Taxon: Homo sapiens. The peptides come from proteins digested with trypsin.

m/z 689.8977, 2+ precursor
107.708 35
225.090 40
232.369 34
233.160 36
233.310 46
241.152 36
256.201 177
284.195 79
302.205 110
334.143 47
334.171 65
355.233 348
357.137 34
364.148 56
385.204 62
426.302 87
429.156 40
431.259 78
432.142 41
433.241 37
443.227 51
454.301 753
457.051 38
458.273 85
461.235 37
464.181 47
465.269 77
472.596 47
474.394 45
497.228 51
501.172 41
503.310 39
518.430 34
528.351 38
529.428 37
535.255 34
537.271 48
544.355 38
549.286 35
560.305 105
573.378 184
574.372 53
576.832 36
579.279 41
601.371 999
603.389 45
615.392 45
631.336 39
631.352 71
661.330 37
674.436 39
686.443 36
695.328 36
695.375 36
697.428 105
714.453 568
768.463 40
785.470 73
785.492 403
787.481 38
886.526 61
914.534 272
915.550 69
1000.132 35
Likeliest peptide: [+57.0215]-ILAVFLAEYLGL
P(correct): 75%
Measured neutral mass: 1377.781 Da
Annotated peaks:
107.708 35 none
225.090 40 none
232.369 34 none
233.160 36 none
233.310 46 none
241.152 36 none
256.201 177 a(2)
284.195 79 b(2)
302.205 110 y(3)
334.143 47 none
334.171 65 none
355.233 348 b(3)
357.137 34 none
364.148 56 internal AEY
385.204 62 none
426.302 87 none
429.156 40 none
431.259 78 none
432.142 41 none
433.241 37 none
443.227 51 none
454.301 753 b(4)
457.051 38 none
458.273 85 none
461.235 37 internal FLAE
464.181 47 none
465.269 77 y(4)
472.596 47 none
474.394 45 none
497.228 51 none
501.172 41 none
503.310 39 none
518.430 34 none
528.351 38 none
529.428 37 none
535.255 34 none
537.271 48 none
544.355 38 none
549.286 35 none
560.305 105 none
573.378 184 a(5)
574.372 53 none
576.832 36 none
579.279 41 none
601.371 999 b(5)
603.389 45 none
615.392 45 none
631.336 39 none
631.352 71 none
661.330 37 none
674.436 39 none
686.443 36 none
695.328 36 none
695.375 36 none
697.428 105 none
714.453 568 b(6)
768.463 40 none
785.470 73 none
785.492 403 b(7)
787.481 38 none
886.526 61 none
914.534 272 b(8)
915.550 69 none
1000.132 35 none